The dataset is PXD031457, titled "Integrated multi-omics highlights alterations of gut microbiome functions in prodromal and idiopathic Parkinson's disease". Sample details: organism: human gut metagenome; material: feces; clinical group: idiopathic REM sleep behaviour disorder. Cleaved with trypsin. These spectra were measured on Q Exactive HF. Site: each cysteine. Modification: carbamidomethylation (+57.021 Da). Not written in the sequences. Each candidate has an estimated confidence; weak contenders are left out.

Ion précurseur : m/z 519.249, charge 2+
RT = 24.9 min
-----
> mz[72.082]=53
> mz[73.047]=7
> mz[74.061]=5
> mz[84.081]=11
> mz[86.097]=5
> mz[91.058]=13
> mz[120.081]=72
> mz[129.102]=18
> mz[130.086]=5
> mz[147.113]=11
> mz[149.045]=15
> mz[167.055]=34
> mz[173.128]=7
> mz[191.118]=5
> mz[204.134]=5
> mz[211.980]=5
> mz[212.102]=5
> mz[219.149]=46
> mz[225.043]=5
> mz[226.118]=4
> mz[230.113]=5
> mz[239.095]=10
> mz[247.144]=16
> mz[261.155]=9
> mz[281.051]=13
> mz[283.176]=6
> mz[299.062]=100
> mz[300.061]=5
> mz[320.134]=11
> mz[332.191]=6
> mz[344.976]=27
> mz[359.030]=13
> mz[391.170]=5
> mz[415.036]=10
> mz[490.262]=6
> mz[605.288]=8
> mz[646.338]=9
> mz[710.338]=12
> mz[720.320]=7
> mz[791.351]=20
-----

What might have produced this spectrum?
VFADDGTANK [almost certain, 99%]

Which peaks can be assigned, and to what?
72.082 [immonium V] | 74.061 [immonium T] | 84.081 [immonium K-NH3] | 120.081 [immonium F] | 129.102 [y1-H2O] | 130.086 [y1-NH3] | 147.113 [y1] | 212.102 [int GTA-H2O] | 219.149 [a2] | 230.113 [int GTA] | 247.144 [b2] | 261.155 [y2] | 332.191 [y3] | 490.262 [y5] | 605.288 [y6] | 720.320 [y7] | 791.351 [y8]

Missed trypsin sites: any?
None were missed.